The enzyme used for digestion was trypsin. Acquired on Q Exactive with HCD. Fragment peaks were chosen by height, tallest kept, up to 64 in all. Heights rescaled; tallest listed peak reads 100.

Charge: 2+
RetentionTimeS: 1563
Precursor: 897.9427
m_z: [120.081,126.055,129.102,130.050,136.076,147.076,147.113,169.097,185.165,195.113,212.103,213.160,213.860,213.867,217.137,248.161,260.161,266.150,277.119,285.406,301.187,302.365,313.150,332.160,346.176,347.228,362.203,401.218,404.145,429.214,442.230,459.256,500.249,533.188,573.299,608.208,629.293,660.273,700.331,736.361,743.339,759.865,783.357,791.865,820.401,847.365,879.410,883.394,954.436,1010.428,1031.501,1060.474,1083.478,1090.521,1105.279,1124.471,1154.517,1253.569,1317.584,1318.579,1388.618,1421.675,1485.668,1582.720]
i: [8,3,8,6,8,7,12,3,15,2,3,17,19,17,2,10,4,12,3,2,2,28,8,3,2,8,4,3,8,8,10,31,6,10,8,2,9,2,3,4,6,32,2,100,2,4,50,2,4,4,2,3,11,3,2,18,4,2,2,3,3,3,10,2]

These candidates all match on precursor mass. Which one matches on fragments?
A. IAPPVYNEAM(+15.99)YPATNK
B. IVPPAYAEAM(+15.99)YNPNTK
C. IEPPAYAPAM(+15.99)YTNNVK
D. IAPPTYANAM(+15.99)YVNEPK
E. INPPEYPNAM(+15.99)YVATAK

(B)
b and y ion matches: 4 for A, 17 for B, 1 for C, 1 for D and 1 for E.

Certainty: 0.99
Identified fragments: 129.102 y1-H2O | 136.076 immonium Y | 147.113 y1 | 169.097 PA internal | 185.165 a2 | 195.113 PP internal | 212.103 NP internal | 213.160 b2 | 248.161 y2 | 266.150 PPA internal | 313.150 PNT internal | 332.160 PAY internal | 362.203 y3 | 429.214 PPAY internal | 442.230 y4-NH3 | 459.256 y4 | 500.249 PPAYA internal | 573.299 y5 | 629.293 PPAYAE internal | 736.361 y6 | 743.339 y13++ | 759.865 y14-CH4SO++ | 783.357 y14-NH3++ | 791.865 y14++ | 883.394 y7 | 954.436 y8 | 1083.478 y9 | 1090.521 y10-CH4SO | 1154.517 y10 | 1317.584 y11 | 1318.579 y11 13C | 1388.618 y12 | 1421.675 y13-CH4SO | 1485.668 y13 | 1582.720 y14